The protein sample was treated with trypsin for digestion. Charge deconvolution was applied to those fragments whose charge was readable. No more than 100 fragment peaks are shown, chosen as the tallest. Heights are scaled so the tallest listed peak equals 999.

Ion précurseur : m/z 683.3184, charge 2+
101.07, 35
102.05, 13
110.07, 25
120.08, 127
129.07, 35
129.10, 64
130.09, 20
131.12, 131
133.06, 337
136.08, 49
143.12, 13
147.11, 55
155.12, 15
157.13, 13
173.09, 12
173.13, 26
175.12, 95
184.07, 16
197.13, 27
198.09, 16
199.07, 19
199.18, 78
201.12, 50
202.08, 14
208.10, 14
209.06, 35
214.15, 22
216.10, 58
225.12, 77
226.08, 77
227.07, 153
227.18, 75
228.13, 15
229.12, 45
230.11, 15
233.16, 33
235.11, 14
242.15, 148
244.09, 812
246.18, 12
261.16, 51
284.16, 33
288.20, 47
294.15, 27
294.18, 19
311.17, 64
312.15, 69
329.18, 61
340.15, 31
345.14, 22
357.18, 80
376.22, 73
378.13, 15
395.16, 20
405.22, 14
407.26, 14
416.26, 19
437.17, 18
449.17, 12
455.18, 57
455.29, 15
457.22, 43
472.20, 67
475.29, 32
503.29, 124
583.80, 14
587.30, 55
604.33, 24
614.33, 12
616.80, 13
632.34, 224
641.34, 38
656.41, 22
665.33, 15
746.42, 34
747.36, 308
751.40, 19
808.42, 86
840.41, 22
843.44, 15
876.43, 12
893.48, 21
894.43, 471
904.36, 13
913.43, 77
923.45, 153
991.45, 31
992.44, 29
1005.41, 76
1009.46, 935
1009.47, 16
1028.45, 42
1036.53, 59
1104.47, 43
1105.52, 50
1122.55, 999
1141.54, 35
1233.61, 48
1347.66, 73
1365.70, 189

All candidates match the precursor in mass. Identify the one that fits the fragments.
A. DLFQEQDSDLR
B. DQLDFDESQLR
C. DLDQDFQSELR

B: DQLDFDESQLR.

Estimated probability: 99%
Annotation:
175.12	y1
288.20	y2
416.26	y3
503.29	y4
632.34	y5
747.36	y6
894.43	y7
1009.46	y8
1122.55	y9
244.09	b2
357.18	b3
472.20	b4
614.33	y5-H2O
991.45	y8-H2O
992.44	y8-NH3
1105.52	y9-NH3
616.80	y10-H2O^2
226.08	b2-H2O
227.07	b2-NH3
340.15	b3-NH3
455.18	b4-NH3
216.10	a2
329.18	a3
201.12	internal LD-CO
214.15	internal QL-CO
229.12	internal LD
242.15	internal QL
345.14	internal ESQ
378.13	internal DFD
101.07	imm(Q)
102.05	imm(E)
120.08	imm(F)